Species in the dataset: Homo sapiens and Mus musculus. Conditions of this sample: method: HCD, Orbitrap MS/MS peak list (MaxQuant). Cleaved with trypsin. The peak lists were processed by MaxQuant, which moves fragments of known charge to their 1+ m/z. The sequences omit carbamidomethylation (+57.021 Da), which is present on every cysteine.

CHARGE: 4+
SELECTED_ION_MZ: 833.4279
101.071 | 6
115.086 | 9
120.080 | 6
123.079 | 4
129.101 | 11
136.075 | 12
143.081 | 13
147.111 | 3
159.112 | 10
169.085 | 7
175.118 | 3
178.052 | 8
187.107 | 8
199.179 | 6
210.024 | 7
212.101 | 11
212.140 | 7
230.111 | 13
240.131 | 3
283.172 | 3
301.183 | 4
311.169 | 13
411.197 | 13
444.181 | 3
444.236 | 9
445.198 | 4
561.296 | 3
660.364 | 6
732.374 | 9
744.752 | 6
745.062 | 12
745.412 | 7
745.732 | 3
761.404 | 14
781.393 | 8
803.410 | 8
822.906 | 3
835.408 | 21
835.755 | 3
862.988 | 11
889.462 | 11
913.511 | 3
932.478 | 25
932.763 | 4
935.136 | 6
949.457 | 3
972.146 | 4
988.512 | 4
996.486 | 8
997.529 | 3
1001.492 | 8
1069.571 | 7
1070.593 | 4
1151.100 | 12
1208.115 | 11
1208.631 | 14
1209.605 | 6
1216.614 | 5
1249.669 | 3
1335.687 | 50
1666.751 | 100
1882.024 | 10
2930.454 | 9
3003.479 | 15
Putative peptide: AASVAENCINYQQGTPHKLFLVQTVQQASK (0.90)
PTMs: only the fixed ones; Molecular formula: C145H232N42O46S; Calculated mass: 3329.6827 Da; Matched intensity: 37%; Protein match: Latexin (Lxn, P70202); Species: Mus musculus; Precursor neutral mass: 3329.682 Da; Residues the ladder does not order: A5-I9, G14-L21, Q26-S29
Annotated peaks: {"1335.69": "y23-H2O++", "761.40": "y7", "311.17": "b4-H2O", "230.11": "b3", "143.08": "b2", "1151.10": "y20++", "136.08": "immonium Y", "1208.12": "y21++", "212.10": "b3-H2O", "129.10": "y1-H2O", "889.46": "y8", "1882.02": "y17", "115.09": "a2", "1001.49": "y26+++", "1069.57": "y19++", "120.08": "immonium F", "101.07": "immonium Q", "660.36": "y6", "988.51": "y9", "561.30": "y5", "147.11": "y1"}